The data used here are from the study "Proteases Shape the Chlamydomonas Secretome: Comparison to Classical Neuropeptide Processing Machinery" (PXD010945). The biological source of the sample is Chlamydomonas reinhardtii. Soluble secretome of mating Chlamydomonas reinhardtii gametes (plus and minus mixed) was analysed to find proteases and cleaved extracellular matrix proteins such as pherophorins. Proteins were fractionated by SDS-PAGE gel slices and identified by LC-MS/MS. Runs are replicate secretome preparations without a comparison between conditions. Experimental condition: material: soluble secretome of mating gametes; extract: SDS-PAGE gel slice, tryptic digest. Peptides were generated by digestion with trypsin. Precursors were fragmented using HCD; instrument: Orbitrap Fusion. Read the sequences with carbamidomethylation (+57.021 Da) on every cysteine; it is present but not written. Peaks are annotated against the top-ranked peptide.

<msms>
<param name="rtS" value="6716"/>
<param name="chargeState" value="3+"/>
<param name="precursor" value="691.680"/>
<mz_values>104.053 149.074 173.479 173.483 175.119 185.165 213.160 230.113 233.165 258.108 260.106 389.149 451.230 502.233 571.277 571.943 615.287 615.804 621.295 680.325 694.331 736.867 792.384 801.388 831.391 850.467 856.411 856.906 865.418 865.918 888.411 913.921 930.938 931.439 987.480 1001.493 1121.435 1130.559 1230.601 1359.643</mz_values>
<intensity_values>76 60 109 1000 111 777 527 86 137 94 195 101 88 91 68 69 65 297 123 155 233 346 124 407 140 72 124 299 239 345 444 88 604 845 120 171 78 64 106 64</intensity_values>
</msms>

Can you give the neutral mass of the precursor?
Evaluating 3 × (m/z − 1.00728) gives 2072.018 Da.

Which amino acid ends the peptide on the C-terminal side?
Arginine (R).

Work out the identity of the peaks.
{"y1+": 175.12, "y3+": 451.23, "y5+": 694.33, "y6+": 831.39, "y7+": 888.41, "y8+": 1001.49, "y10+": 1230.60, "y10++": 615.80, "y11+": 1359.64, "y11++": 680.33, "y12++": 736.87, "y13++": 801.39, "y14++": 865.42, "y15++": 930.94, "y16++": 987.48, "b2+": 213.16, "y13-H2O++": 792.38, "y14-H2O++": 856.41, "y14-NH3++": 856.91, "a2+": 185.17, "int TQ": 230.11, "int QE": 258.11, "int MQ": 260.11, "int MQE": 389.15, "int LMQE": 502.23, "M immonium": 104.05, "y14++ 13C": 865.92, "y15++ 13C": 931.44}

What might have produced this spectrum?
VLMQELETQLGHGWFER
Certainty: high